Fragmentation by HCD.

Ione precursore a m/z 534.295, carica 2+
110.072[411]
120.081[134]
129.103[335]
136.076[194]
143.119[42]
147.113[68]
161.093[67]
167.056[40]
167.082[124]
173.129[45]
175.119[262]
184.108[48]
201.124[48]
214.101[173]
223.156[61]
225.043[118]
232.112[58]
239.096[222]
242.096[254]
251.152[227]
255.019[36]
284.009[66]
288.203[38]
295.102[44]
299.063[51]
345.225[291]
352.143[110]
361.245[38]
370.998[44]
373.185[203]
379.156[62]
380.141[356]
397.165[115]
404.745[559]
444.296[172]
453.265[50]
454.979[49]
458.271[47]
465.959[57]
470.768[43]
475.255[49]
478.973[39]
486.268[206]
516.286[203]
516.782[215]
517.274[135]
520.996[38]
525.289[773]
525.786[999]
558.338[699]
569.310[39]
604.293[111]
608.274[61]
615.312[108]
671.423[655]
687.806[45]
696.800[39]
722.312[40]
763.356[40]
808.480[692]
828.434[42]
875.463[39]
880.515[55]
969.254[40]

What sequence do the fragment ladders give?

The 2+ precursor at m/z 534.295 corresponds to a neutral mass of 1066.575 Da.

y series (read from the C-terminus; start 19.018, water plus a proton):
y1 175.119: +156.101 = R
y2 288.203: +113.084 = L/I
y3 345.225: +57.022 = G
y4 444.296: +99.071 = V
y5 558.338: +114.042 = N
y6 671.423: +113.085 = L/I
y7 808.480: +137.057 = H
The whole peptide (MH+) lies 259.10 above the last y ion, matching tentatively C(+57.02) + V, or M + Q, order unknown

These singly charged ions give only part of the sequence: {259.10}HLNVGLR. L stands for leucine or isoleucine, which have the same mass.

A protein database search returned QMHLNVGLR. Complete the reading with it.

259.10: QM, 259.099 by calculation
Its calculated mass is 1066.571 Da, and the precursor gives 1066.575.

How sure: 99%
Peak labels: precursor-NH3++ = 525.786, precursor-H2O++ = 525.289, y5+ = 558.338, y7+ = 808.480, y6+ = 671.423, y7++ = 404.745, imm H = 110.072, b3-NH3+ = 380.141, y3+ = 345.225, y1+ = 175.119, b2-H2O+ = 242.096, internal HL = 251.152, y4+ = 444.296, b3+ = 397.165, b3-H2O+ = 379.156, internal HL-CO = 223.156, a2+ = 232.112, b7-NH3+ = 763.356, b8-H2O+ = 875.463, y2+ = 288.203